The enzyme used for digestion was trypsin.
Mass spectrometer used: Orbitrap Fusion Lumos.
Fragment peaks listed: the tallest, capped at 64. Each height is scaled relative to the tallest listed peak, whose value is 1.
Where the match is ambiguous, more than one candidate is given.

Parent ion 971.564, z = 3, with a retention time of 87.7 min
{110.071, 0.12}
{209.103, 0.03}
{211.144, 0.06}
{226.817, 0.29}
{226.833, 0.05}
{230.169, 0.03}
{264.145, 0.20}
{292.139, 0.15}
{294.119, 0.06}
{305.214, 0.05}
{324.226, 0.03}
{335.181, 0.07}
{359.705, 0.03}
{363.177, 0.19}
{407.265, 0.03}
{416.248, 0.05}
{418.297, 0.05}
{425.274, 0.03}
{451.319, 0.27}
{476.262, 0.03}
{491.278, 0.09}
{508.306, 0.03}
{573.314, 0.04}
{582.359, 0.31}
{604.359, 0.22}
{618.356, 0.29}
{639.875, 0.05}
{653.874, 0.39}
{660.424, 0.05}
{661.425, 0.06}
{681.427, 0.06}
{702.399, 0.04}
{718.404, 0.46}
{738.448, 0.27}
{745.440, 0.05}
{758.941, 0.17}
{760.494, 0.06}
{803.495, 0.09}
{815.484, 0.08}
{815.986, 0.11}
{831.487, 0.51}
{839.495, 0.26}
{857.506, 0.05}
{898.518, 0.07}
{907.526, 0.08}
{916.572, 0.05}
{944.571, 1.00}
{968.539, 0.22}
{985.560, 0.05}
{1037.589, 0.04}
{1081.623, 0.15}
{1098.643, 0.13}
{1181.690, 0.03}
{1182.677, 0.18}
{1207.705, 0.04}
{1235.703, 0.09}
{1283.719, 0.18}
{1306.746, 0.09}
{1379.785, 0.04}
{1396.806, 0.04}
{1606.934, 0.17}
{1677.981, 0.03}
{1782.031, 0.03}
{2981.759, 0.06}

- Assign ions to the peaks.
  y1 +K[TMTpro] (451.32), y2 +M (582.36), y3 +V (681.43), y4 +G (738.45), y5 +T (839.50), y6 +E (968.54), y7 +L (1081.62), y8 +T (1182.68), y9 +T (1283.72), y10 +I (1396.81), y12 +PL (1606.93), y13 +A (1677.98), b2 +[TMTpro]-GE (491.28), b3 +L (604.36), b4 +N (718.40), b5 +I (831.49), b6 +L (944.57), b8 +PG (1098.64), b9 +H (1235.70), b9++ (618.36), b10 +A (1306.75), b10++ (653.87), b11++ +P (702.40), b12++ +L (758.94), b13++ +I (815.48), b17++ (1037.59), y6-NH3++ (476.26), y10-NH3 (1379.79), b15-H2O++ (907.53), a5 (803.50), a6 (916.57), a9 (1207.71), internal-HA (209.10), internal-LP (211.14), internal-PGH (292.14), internal-ILP (324.23), internal-PGHA (363.18), internal-PLIT (425.27), internal-PGHAPL (573.31), imm H (110.07), tag ion (305.21), b13++ isotope (815.99)

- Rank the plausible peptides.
  #1 [TMTpro]-GELNILPGHAPLITTLETGVMK[TMTpro] (high, 99%)

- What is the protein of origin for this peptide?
  ATP synthase epsilon chain (atpC, Q6MGM8), residues 30 to 51.

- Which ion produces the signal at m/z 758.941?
  That peak, m/z 758.941, is b12++: the first 12 residues (GELNILPGHAPL), charge 2+.

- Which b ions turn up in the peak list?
  b2, b3, b4, b5, b6, b8, b9, b10, b11, b12, b13 and b17.

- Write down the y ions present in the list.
  y1, y2, y3, y4, y5, y6, y7, y8, y9, y10, y12 and y13.